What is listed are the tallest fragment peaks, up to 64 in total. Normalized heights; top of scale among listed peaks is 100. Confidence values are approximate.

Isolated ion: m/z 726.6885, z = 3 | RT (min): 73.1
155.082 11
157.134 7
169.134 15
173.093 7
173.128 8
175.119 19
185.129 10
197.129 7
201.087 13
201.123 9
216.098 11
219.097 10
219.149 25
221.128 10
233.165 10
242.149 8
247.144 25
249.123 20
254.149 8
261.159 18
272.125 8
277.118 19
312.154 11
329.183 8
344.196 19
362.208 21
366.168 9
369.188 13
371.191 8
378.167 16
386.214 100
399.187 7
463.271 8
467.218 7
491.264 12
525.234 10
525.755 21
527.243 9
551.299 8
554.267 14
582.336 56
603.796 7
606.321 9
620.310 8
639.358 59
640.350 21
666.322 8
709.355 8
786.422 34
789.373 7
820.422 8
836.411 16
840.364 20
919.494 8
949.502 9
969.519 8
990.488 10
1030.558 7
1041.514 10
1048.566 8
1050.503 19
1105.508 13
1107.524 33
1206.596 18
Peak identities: y1+ at 175.12; internal GPV at 254.15; internal VDG at 272.13; b3-H2O+ at 312.15; internal LSQ at 329.18; y3-NH3+ at 369.19; y3+ at 386.21; b4-H2O+ at 399.19; b5-H2O+ at 527.24; y5+ at 582.34; y6+ at 639.36; y7+ at 786.42; y9+ at 990.49; y10-CH4SO+ at 1041.51; y10+ at 1105.51
Peptide call: ESLSQLQSTVDGM(+15.99)FGPVPNR (90%)
Chemical formula: C92H148N26O33S
Calculated mass: 2177.0423 Da
Bonds covered: 7 of 19
Source protein: Insulysin (Esi_0007_0230, D8LRX2)
Location: 344-363
Residues the ladder does not order: E1-V10, G12-M13, P16-V17, P18-N19

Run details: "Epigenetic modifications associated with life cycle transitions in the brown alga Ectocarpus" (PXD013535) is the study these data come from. This sample is of Ectocarpus siliculosus origin. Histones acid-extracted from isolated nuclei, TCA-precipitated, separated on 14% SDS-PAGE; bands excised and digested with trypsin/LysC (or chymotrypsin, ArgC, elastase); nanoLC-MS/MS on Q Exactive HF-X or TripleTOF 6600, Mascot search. Recorded for this sample: strain: Ec32; material: histones from isolated nuclei; extract: acid-extracted histones, SDS-PAGE gel band, protease digest. The proteins were cleaved with trypsin. Acquisition details: instrument Q Exactive HF-X, fragmentation HCD.